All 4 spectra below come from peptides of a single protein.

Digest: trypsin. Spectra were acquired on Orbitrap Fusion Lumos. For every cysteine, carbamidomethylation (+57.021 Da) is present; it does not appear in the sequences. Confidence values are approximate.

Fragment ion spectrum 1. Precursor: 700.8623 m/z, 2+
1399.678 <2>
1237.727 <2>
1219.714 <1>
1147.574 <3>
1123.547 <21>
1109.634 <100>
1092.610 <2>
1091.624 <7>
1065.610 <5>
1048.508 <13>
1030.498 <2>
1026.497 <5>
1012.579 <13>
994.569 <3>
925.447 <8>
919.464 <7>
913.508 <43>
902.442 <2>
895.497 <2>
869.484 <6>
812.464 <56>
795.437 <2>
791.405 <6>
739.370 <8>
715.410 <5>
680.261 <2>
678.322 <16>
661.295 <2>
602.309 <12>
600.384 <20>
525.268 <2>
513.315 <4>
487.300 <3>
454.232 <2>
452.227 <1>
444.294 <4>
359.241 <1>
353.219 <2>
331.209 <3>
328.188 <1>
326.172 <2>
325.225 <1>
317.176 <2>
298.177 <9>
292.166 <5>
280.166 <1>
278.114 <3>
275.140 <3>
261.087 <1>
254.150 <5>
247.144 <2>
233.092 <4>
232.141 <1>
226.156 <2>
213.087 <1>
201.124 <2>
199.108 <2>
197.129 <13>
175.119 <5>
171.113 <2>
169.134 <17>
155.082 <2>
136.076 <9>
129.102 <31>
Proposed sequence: VGPVEQLPEYNR
Assignment confidence: 99%
Marked peaks: {"129.102": "a2", "678.322": "y5", "1048.508": "y8", "136.076": "immonium Y", "919.464": "y7", "791.405": "y6", "175.119": "y1", "254.150": "b3", "1147.574": "y9", "326.172": "internal PVE", "454.232": "internal PVEQ", "661.295": "y5-NH3", "902.442": "y7-NH3", "1030.498": "y8-H2O", "353.219": "b4", "226.156": "a3", "452.227": "y3", "325.225": "a4"}

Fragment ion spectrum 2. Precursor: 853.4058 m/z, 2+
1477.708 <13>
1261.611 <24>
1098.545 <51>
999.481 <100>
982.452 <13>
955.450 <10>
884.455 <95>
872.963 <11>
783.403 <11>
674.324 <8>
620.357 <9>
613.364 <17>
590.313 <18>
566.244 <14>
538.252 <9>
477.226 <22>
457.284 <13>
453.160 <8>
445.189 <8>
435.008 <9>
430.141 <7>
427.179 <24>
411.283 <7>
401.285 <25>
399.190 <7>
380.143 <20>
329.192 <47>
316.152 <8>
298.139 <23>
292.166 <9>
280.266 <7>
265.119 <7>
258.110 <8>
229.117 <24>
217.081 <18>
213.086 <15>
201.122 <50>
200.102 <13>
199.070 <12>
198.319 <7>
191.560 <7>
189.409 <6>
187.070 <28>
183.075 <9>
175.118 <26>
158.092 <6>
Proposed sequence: DLSEYVN[Deamidated]TYYKPGR
Assignment confidence: 99%
Marked peaks: {"999.481": "y8", "884.455": "y7", "1098.545": "y9", "201.122": "a2", "329.192": "y3", "175.118": "y1", "1261.611": "y10", "229.117": "b2", "427.179": "b4-H2O", "298.139": "b3-H2O", "380.143": "internal SEY", "217.081": "internal SE", "457.284": "y4", "982.452": "y8-NH3", "1477.708": "y12", "199.070": "internal SE-H2O", "783.403": "y6", "620.357": "y5", "292.166": "internal YK", "316.152": "b3", "445.189": "b4", "158.092": "y1-NH3"}

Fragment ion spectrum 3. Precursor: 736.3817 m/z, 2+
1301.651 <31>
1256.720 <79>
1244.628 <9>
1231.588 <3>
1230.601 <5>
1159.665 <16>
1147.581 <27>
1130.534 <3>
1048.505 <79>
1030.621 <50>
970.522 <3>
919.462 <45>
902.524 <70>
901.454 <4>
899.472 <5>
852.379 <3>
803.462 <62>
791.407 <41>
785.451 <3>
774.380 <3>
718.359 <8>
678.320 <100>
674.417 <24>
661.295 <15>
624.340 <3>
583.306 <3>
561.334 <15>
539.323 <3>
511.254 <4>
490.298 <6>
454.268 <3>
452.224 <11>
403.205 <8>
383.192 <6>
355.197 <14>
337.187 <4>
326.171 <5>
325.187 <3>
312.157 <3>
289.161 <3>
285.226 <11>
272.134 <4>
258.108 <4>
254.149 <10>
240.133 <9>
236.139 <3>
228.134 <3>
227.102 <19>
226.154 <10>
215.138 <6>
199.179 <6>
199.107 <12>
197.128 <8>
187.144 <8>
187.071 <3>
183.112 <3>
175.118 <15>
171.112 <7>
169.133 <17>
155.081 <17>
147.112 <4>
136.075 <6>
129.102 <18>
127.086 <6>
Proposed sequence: AVGPVEQLPEYNR
Assignment confidence: 99%
Marked peaks: {"678.320": "y5", "1048.505": "y8", "919.462": "y7", "791.407": "y6", "1301.651": "y11", "1147.581": "y9", "227.102": "internal PE", "155.081": "internal GP", "169.133": "internal PV-CO", "175.118": "y1", "661.295": "y5-NH3", "199.107": "internal PE-CO", "452.224": "y3", "254.149": "internal VGP", "1244.628": "y10", "197.128": "internal PV", "171.112": "b2", "383.192": "internal GPVE", "136.075": "immonium Y", "127.086": "internal GP-CO", "326.171": "internal PVE", "258.108": "internal EQ", "272.134": "y2-NH3", "901.454": "y7-H2O", "774.380": "y6-NH3", "228.134": "b3", "289.161": "y2", "1130.534": "y9-NH3", "325.187": "b4"}

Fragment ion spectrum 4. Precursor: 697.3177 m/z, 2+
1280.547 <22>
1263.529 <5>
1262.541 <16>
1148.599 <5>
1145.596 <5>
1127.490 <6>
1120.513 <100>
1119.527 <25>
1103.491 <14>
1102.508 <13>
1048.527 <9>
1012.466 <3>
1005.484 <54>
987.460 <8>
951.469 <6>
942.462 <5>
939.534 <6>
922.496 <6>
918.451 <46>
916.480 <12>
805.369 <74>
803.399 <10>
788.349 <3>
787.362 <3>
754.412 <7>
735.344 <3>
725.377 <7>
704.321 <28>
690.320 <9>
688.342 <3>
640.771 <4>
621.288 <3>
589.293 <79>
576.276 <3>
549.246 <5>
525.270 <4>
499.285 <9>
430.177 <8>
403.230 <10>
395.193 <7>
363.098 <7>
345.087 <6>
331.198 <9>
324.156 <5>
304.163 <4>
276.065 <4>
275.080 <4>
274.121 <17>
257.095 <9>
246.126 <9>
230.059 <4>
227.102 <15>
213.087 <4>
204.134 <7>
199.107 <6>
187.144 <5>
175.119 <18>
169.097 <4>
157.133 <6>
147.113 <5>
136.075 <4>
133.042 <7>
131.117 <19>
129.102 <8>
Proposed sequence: ICN[Deamidated]SLTDGEVER
Assignment confidence: 99%
Marked peaks: {"1120.513": "y10", "589.293": "y5", "805.369": "y7", "1005.484": "y9", "918.451": "y8", "704.321": "y6", "1280.547": "y11", "175.119": "y1", "274.121": "b2", "1262.541": "y11-H2O", "1103.491": "y10-NH3", "1102.508": "y10-H2O", "403.230": "y3", "690.320": "b6", "246.126": "a2", "133.042": "immonium C(cam)", "363.098": "internal CN[Deamidated]S", "345.087": "internal CN[Deamidated]S-H2O", "1263.529": "y11-NH3", "640.771": "y11++", "276.065": "internal CN[Deamidated]", "304.163": "y2", "787.362": "y7-H2O", "788.349": "y7-NH3"}

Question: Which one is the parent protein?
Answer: Mitochondrial-processing peptidase subunit beta (g.26414, A0A1B6GLP2, Cuerna arida).

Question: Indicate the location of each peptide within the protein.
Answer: DLSEYVNTYYKPGR (210-223), ICNSLTDGEVER (372-383), AVGPVEQLPEYNR (451-463), VGPVEQLPEYNR (452-463).

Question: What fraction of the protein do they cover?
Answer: Coverage 8% (39/473 residues).